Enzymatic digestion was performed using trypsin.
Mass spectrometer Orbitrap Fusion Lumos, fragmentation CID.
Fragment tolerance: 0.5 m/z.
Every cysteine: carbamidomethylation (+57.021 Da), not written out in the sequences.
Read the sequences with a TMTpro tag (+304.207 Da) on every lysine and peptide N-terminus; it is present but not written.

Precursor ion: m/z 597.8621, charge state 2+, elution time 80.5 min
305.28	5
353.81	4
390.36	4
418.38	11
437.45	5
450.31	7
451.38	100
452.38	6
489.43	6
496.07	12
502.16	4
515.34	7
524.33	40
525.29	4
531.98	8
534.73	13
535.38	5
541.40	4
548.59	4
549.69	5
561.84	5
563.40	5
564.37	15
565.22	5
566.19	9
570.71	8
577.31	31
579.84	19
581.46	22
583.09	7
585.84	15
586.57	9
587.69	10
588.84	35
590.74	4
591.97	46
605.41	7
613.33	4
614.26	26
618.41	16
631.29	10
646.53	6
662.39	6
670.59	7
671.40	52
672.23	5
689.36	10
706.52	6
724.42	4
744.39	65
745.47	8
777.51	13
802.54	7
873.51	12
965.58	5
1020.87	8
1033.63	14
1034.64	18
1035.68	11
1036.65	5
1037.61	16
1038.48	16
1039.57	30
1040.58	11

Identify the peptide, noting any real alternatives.
- LAEALAFR, 99%

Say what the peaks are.
y2-NH3 at 305.28, y6++ at 353.81, a1 at 390.36, b1 at 418.38, y5 at 577.31, parent-H2O++ at 588.84, b3 at 618.41, b4-H2O at 671.40, b4-H2O 13C at 672.23, b4 at 689.36, y6 at 706.52, y7 at 777.51, b5 at 802.54, b6 at 873.51

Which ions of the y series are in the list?
y5, y6 and y7.

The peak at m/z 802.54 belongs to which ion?
The ion observed at m/z 802.54 is b5. It represents the first 5 residues (LAEAL), charge 1+.

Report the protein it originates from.
Integrator complex subunit 1 (INTS1, Q8N201), residues 1504 to 1511.